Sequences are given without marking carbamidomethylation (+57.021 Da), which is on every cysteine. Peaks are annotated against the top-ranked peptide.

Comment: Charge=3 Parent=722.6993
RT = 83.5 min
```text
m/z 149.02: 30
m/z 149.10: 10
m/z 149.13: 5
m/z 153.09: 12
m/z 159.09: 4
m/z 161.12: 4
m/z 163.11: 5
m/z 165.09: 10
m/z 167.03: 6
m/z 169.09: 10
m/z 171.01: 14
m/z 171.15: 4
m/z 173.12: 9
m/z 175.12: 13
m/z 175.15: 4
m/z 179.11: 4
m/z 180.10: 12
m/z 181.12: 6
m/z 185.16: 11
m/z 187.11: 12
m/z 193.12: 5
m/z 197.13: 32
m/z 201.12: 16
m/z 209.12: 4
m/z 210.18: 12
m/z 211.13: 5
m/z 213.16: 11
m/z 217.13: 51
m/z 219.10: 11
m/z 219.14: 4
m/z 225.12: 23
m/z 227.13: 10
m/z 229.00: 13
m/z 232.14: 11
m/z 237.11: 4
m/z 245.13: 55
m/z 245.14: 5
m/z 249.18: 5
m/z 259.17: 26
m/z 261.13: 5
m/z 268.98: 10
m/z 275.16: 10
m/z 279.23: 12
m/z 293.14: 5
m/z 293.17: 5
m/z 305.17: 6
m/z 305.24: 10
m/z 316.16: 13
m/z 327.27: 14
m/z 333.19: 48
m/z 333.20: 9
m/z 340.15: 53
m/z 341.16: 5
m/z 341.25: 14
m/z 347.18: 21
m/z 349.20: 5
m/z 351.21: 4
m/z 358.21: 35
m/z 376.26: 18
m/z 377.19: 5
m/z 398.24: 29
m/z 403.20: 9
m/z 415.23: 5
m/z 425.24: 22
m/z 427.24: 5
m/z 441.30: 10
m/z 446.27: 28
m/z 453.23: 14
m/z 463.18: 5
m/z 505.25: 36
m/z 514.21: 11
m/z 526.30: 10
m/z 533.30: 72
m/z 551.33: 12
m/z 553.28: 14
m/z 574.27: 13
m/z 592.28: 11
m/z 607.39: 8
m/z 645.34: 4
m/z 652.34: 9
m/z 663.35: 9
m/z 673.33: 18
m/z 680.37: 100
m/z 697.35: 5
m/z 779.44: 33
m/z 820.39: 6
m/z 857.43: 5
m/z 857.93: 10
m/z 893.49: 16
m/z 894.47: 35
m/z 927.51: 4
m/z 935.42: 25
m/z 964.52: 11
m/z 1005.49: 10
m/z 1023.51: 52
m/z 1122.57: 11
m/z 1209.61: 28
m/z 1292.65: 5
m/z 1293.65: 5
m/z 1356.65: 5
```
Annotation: y1 (175.12); y2 (232.14); y3 (333.19); y4 (446.27); y5 (533.30); y6 (680.37); y7 (779.44); y8 (894.47); y9 (1023.51); y10 (1122.57); y11 (1209.61); y12 (1356.65); y15 2+ (857.43); b2 (225.12); b3 (340.15); b4 (453.23); b6 (697.35); y3-NH3 (316.16); y9-H2O (1005.49); y10-NH3 2+ (553.28); y12-CH4SO (1292.65); a2 (197.13); a4 (425.24); internal SV (187.11); internal SI (201.12); internal PF-CO (217.13); internal PF (245.13); internal LM(+15.99) (261.13); internal LPF (358.21); internal M(+15.99)SVE (463.18); internal PFLM(+15.99) (505.25); internal PFLM(+15.99)S (592.28); y12-CH4SO iso1 (1293.65)
Putative peptide: (-17.03)-QIDLPFLM(+15.99)SVEDVFSITGR
Estimated probability: 99%
Close rivals: -
Modified residues: cyclisation to pyroglutamate on the N-terminus and oxidation on M8; Molecular formula: C98H152N22O31S; Share of listed intensity explained: 57%; Backbone bonds with an ion: 16 of 18; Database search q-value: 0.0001; Species: Thermoclostridium stercorarium; Neutral mass: 2165.076 Da; Stretches of unproven order: Q1-I2, P5-F6
Probable second peptide in the scan: VIETTALGAAYLAGLAVGYWK, charge 3, m/z 723.07; its peaks: b2 (213.16); y5 (652.34); y8 (893.49); b10 (927.51); y9 (964.52)

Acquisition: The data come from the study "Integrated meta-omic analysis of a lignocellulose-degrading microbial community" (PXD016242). Experimental condition: organism: SEM1b microbial consortium (Ruminiclostridium thermocellum, Coprothermobacter proteolyticus, Methanothermobacter thermautotrophicus and others); material: cells from culture; medium: spruce cellulose medium; time: 18 h. The digesting enzyme was trypsin. Recorded with HCD fragmentation (instrument: Q Exactive).